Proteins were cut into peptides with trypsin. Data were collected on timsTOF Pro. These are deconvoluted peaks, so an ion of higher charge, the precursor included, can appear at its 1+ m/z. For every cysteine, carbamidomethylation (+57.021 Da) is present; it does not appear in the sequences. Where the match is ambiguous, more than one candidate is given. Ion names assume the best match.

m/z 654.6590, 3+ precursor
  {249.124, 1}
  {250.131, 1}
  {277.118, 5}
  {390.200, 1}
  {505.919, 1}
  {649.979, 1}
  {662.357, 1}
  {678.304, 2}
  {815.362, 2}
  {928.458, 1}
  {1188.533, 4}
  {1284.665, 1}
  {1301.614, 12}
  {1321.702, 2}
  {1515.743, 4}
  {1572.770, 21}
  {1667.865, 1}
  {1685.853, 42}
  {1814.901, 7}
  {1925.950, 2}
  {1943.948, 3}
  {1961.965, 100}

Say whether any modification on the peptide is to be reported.
Yes. Present: hydroxyisobutyrylation on K5.

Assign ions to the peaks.
678.304	y(8)
815.362	y(9) +H
1188.533	y(12) +MEL
1301.614	y(13) +L
1515.743	y(14) +K[hydroxyisobutyryl]
1572.770	y(15) +G
1685.853	y(16) +L
1814.901	y(17) +E
277.118	b(2) +FE
390.200	b(3) +L
1284.665	b(10)
249.124	a(2)
1961.965	precursor

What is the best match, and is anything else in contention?
FELGK[hydroxyisobutyryl]LMELHGEGGSSGK (90%)

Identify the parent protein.
Small ribosomal subunit protein eS1 (Rps3a, P97351), residues 223 to 240 (not unique: other genes encoding it, 1).